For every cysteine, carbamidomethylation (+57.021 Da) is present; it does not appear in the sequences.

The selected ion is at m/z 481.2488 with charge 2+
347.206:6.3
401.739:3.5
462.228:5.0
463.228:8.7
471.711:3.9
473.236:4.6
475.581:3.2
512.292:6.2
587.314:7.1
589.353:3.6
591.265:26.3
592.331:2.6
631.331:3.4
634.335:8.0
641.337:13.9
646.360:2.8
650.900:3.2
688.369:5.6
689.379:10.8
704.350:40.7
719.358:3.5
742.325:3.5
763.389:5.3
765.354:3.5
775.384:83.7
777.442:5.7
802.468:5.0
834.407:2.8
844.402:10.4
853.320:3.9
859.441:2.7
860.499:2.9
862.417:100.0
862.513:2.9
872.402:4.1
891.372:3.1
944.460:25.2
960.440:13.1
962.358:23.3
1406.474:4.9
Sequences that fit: {"VSAIEDAEK": "very strong"}
Modifications: none
Molecular formula: C40H68N10O17
Bond coverage: 5 of 8
Precursor neutral mass: 960.483 Da
Peak annotations:
347.206:6.3 none
401.739:3.5 none
462.228:5.0 y4
463.228:8.7 none
471.711:3.9 none
473.236:4.6 none
475.581:3.2 none
512.292:6.2 none
587.314:7.1 none
589.353:3.6 none
591.265:26.3 y5
592.331:2.6 none
631.331:3.4 none
634.335:8.0 none
641.337:13.9 none
646.360:2.8 none
650.900:3.2 none
688.369:5.6 none
689.379:10.8 none
704.350:40.7 y6
719.358:3.5 none
742.325:3.5 none
763.389:5.3 none
765.354:3.5 none
775.384:83.7 y7
777.442:5.7 none
802.468:5.0 none
834.407:2.8 none
844.402:10.4 y8-H2O
853.320:3.9 none
859.441:2.7 none
860.499:2.9 none
862.417:100.0 y8
862.513:2.9 none
872.402:4.1 none
891.372:3.1 none
944.460:25.2 none
960.440:13.1 none
962.358:23.3 none
1406.474:4.9 none

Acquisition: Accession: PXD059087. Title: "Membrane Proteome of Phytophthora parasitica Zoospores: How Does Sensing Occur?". The sample was prepared from Phytophthora nicotianae. Sample conditions: material: zoospore cell body membrane fraction; time: zoospore stage; medium: V8 liquid medium, then 2% water agar for 7 days, zoospores released in water; extract: membrane-enriched (Mem-PER), SDS-PAGE gel band in-gel tryptic digest. The proteins underwent trypsin digestion. Spectrometer: timsTOF Pro.